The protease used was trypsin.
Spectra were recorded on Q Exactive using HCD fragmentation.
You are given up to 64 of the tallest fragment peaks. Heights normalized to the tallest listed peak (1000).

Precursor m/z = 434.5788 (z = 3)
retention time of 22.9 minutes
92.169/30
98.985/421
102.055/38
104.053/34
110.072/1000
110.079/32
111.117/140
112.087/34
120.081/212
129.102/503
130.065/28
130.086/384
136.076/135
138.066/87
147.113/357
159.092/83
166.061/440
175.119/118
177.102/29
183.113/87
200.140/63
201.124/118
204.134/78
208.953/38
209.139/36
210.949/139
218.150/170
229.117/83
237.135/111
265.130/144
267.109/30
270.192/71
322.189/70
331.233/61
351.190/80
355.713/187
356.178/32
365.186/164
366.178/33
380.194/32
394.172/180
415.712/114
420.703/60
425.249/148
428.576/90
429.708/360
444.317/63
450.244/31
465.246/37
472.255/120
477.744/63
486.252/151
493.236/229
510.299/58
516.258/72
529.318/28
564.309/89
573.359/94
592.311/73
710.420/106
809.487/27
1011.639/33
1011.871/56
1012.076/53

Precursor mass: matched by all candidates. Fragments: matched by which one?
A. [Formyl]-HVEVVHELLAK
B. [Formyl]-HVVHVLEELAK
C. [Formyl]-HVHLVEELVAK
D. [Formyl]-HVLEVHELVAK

Choose A, [Formyl]-HVEVVHELLAK.

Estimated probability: 85%
Peak identities: 147.11 -> y1 | 218.15 -> y2 | 331.23 -> y3 | 444.32 -> y4 | 573.36 -> y5 | 710.42 -> y6 | 355.71 -> y6++ | 809.49 -> y7 | 166.06 -> b1 | 265.13 -> b2 | 394.17 -> b3 | 493.24 -> b4 | 592.31 -> b5 | 365.19 -> b6++ | 429.71 -> b7++ | 486.25 -> b8++ | 129.10 -> y1-H2O | 130.09 -> y1-NH3 | 200.14 -> y2-H2O | 201.12 -> y2-NH3 | 510.30 -> y9-H2O++ | 356.18 -> b6-H2O++ | 420.70 -> b7-H2O++ | 138.07 -> a1 | 237.14 -> a2 | 366.18 -> a3 | 465.25 -> a4 | 428.58 -> precursor-H2O+++ | 229.12 -> int. VE | 267.11 -> int. HE | 380.19 -> int. HEL | 102.06 -> immonium E | 110.07 -> immonium H